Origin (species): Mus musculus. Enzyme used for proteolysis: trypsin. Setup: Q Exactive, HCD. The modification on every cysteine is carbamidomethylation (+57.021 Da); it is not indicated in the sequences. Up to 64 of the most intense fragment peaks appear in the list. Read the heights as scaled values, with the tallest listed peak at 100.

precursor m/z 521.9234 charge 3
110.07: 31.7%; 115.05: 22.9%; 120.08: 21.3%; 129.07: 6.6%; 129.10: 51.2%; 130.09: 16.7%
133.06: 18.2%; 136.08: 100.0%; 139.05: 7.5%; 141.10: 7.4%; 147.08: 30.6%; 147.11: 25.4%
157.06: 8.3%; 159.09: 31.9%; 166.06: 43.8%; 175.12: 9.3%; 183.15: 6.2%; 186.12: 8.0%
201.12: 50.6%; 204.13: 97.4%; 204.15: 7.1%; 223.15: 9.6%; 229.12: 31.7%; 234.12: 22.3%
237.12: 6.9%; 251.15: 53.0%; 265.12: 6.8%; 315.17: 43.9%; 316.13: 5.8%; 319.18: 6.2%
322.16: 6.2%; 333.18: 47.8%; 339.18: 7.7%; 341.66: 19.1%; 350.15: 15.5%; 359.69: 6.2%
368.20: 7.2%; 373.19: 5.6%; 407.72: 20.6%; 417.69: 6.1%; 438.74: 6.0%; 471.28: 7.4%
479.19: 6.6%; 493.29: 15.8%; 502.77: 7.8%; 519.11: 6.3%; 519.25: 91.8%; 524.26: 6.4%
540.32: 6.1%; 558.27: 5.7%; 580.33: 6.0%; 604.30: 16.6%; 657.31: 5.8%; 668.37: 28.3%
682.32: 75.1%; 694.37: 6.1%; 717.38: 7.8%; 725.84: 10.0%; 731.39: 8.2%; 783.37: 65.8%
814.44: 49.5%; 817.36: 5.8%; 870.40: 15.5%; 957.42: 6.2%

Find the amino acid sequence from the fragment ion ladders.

Precursor record: m/z 521.9234 | charge 3+ | neutral mass 1562.748 Da.

y ions: C-terminus first, starting mass water plus a proton (19.018):
y1 147.11: +128.09 = K
y2 204.13: +57.02 = G
y3 333.18: +129.05 = E
y4 519.25: +186.07 = W
y5 682.32: +163.07 = Y
y6 783.37: +101.05 = T
y7 870.40: +87.03 = S
y8 957.42: +87.02 = S
Mass difference, last y ion to MH+: 606.34 = residues left unassigned

Starting from a proton (1.007), the b series reads from the N-terminus:
b2 251.15: +250.14 = a mass that would fit H + L/I
b 493.29: +242.14 = a mass that would fit E + L/I, or K + N
b 694.37: +201.08 = a mass that would fit N + S

b 493.29 plus y 957.42 differs from the neutral mass plus two protons by 114.05 = N

Combined: <250.14><242.14>NSSTYWEGK. These steps give only the mass of each gap.

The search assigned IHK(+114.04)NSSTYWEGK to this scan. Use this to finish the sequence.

IH accounts for the 250.14 gap (calc. 250.143).
K(+114.04) accounts for the 242.14 gap (calc. 242.138).
Peptide mass: 1562.748 Da (calculated).

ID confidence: very strong
What each peak is: 110.07 [imm(H)], 129.10 [y1-H2O], 130.09 [y1-NH3], 136.08 [imm(Y)], 147.11 [y1], 159.09 [imm(W)], 186.12 [y2-H2O], 204.13 [y2], 223.15 [a2], 237.12 [int. TY-CO], 251.15 [b2], 265.12 [int. TY], 315.17 [y3-H2O], 316.13 [int. WE], 322.16 [int. YW-CO], 333.18 [y3], 339.18 [b5-NH3^2+], 341.66 [y5^2+], 350.15 [int. YW], 479.19 [int. YWE], 493.29 [b3], 519.25 [y4], 657.31 [y10^2+], 682.32 [y5], 694.37 [b5], 725.84 [y11^2+], 783.37 [y6], 870.40 [y7], 957.42 [y8]